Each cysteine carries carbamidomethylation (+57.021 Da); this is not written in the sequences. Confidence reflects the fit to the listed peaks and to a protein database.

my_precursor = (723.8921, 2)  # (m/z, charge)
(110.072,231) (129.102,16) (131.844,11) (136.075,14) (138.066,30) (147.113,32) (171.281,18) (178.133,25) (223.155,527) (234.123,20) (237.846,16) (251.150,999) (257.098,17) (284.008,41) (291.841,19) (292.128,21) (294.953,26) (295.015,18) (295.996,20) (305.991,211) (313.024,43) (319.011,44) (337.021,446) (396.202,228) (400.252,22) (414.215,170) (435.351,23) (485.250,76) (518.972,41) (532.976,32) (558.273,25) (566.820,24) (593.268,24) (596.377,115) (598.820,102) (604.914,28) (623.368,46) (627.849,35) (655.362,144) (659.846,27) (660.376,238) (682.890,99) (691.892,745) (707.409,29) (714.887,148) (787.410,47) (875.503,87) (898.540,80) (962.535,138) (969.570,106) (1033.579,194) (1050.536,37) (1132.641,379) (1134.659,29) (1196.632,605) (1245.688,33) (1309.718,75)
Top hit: HLYASSKPVM[Oxidation]GLK
Assignment confidence: 99%
Chemical formula: C65H107N17O18S | Error: -0.3 ppm | Share of listed intensity explained: 79% | Backbone bonds with an ion: 7 of 12 | Protein: Protein FAM83A (FAM83A, Q86UY5) | Taxon: Homo sapiens | Precursor neutral mass: 1445.770 Da | Stretches of unproven order: S6-K7, P8-L12
Peaks accounted for: 110.072 [H immonium]; 129.102 [y1-H2O]; 136.075 [Y immonium]; 147.113 [y1]; 223.155 [a2]; 251.150 [b2]; 396.202 [b3-H2O]; 400.252 [y4-CH4SO]; 414.215 [b3]; 485.250 [b4]; 566.820 [y11-CH4SO 2+]; 596.377 [y6-CH4SO]; 598.820 [y11 2+]; 623.368 [y12-CH4SO 2+]; 655.362 [y12 2+]; 660.376 [y6]; 691.892 [p-CH4SO 2+]; 714.887 [p-H2O 2+]; 787.410 [b7]; 875.503 [y8]; 898.540 [y9-CH4SO]; 962.535 [y9]; 969.570 [y10-CH4SO]; 1033.579 [y10]; 1132.641 [y11-CH4SO]; 1196.632 [y11]; 1309.718 [y12]

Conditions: Organism: Homo sapiens. Peptides were generated by digestion with trypsin. Fragmentation = HCD.